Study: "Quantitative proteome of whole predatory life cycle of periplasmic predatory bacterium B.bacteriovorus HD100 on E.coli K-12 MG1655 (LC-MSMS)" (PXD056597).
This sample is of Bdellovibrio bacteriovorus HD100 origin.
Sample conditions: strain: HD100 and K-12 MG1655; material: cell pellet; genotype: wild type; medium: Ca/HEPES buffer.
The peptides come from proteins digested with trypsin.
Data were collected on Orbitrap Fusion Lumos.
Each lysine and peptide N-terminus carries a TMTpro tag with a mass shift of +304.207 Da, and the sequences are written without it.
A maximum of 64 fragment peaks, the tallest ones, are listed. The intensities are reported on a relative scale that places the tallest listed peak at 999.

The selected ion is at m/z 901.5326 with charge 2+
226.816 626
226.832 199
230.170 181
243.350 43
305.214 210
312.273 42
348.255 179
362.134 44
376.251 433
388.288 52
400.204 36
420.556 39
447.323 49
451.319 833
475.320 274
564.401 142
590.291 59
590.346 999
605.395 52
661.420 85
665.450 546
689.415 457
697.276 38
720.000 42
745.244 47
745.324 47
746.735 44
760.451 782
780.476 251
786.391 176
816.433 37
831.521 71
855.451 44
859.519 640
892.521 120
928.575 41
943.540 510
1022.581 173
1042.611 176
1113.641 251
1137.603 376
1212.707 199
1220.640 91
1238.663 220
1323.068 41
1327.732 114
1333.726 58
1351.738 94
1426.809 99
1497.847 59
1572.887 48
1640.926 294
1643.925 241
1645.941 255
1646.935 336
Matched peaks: 451.319: y1 +K, 564.401: y2 +I, 665.450: y3 +T, 780.476: y4 +D, 943.540: y5 +Y, 1042.611: y6 +V, 1113.641: y7 +A, 1212.707: y8 +V, 1327.732: y9 +D, 1426.809: y10 +V, 376.251: b1 +A, 475.320: b2 +V, 590.346: b3 +D, 689.415: b4 +V, 760.451: b5 +A, 859.519: b6 +V, 1022.581: b7 +Y, 1137.603: b8 +D, 1238.663: b9 +T, 1351.738: b10 +I, 1220.640: b9-H2O, 1333.726: b10-H2O, 348.255: a1, 447.323: a2, 661.420: a4, 831.521: a6, 892.521: precursor-H2O²⁺, 305.214: intact tag
Sequence: AVDVAVYDTIK
Est. probability: 0.99
PTMs: only the fixed ones
Calculated monoisotopic mass: 1801.0482 Da
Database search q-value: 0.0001
Precursor neutral mass: 1801.051 Da
Order taken from the database: none